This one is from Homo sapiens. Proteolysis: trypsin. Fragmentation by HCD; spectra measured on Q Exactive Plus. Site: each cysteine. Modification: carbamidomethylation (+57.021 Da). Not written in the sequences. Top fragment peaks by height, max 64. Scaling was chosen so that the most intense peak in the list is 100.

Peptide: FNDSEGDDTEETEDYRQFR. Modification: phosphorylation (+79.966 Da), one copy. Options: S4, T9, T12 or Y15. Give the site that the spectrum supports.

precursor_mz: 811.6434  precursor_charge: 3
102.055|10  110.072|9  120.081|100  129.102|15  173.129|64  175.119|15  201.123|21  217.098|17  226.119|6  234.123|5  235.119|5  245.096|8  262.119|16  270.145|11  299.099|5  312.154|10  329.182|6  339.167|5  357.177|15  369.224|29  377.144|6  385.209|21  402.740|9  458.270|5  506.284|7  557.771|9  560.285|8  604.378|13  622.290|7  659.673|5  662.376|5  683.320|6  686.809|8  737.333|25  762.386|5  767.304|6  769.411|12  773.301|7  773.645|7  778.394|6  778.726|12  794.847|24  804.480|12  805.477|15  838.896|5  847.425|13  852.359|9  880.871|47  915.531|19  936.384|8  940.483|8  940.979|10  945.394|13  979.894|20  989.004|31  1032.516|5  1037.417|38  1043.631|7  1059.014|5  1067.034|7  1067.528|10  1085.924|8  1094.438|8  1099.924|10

The observation of y11^2 at 737.333, y12^2 at 794.847 and y14^2 at 880.871 is consistent with S4 and inconsistent with T9. The observation of y11^2 at 737.333, y12^2 at 794.847 and y14^2 at 880.871 is consistent with S4 and inconsistent with T12. When tested against y11^2 at 737.333, y12^2 at 794.847 and y14^2 at 880.871, the placement at S4 holds and the placement at Y15 does not. It is on S4, making the peptide FNDS(+79.97)EGDDTEETEDYRQFR.

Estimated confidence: 99%
Fragment matches: 175.119 [y1]; 769.411 [y5]; 385.209 [y5^2]; 557.771 [y8^2]; 622.290 [y9^2]; 686.809 [y10^2]; 737.333 [y11^2]; 794.847 [y12^2]; 852.359 [y13^2]; 880.871 [y14^2]; 945.394 [y15^2]; 262.119 [b2]; 377.144 [b3]; 936.384 [y15-H2O^2]; 1037.417 [y17-H3PO4^2]; 1094.438 [y18-H3PO4^2]; 234.123 [a2]; 102.055 [immonium E]; 120.081 [immonium F]